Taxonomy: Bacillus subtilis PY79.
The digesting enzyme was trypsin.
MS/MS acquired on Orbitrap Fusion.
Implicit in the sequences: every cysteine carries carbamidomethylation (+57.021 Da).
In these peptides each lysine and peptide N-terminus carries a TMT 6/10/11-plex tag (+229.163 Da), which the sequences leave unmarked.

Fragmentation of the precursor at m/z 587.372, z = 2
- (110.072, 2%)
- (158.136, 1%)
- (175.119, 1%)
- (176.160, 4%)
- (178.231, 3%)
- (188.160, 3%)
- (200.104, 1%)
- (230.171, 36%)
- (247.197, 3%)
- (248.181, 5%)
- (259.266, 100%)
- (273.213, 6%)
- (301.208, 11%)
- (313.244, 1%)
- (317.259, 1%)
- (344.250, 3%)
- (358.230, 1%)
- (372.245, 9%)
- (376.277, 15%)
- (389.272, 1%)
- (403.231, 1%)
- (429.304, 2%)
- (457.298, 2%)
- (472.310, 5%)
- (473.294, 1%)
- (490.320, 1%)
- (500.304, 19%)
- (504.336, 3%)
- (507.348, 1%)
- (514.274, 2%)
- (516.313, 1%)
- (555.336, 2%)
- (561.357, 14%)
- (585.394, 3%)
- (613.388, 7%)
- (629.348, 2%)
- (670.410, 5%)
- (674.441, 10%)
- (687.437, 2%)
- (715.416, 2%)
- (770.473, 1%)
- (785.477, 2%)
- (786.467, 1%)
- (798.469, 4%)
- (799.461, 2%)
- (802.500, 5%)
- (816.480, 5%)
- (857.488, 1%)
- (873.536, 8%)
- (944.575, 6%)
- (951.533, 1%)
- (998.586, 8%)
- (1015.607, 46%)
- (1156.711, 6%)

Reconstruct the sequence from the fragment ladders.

Precursor m/z 587.372 at 2+ works out to 1172.729 Da neutral mass.

For the y series, read from the C-terminus and start from water plus a proton (19.018):
y1 376.277: +357.259 = K(+229.16)
y2 504.336: +128.059 = Q
y3 561.357: +57.021 = G
y4 674.441: +113.084 = L/I
y5 802.500: +128.059 = Q
y6 873.536: +71.036 = A
MH+ exceeds the last y ion by 300.20, corresponding to A with the terminal +229.16

Start at 1.007 (a proton) and follow the b series from the N-terminus:
b1 301.208: +300.201 = A with the terminal +229.16
b2 372.245: +71.037 = A
b3 500.304: +128.059 = Q
b4 613.388: +113.084 = L/I
b5 670.410: +57.022 = G
b6 798.469: +128.059 = Q
From the final b ion to the full peptide (MH+, water subtracted): 357.26 = K(+229.16)

Assigned peptide AAQLGQK, theoretical mass 1172.728 Da. Caveat: nothing in these steps tells L from I.

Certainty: firm
Peak annotations:
* 230.171 = tag ion
* 273.213 = a(1)
* 301.208 = b(1)
* 344.250 = a(2)
* 372.245 = b(2)
* 376.277 = y(1)
* 472.310 = a(3)
* 500.304 = b(3)
* 504.336 = y(2)
* 561.357 = y(3)
* 585.394 = a(4)
* 613.388 = b(4)
* 670.410 = b(5)
* 674.441 = y(4)
* 770.473 = a(6)
* 785.477 = y(5)-NH3
* 798.469 = b(6)
* 802.500 = y(5)
* 873.536 = y(6)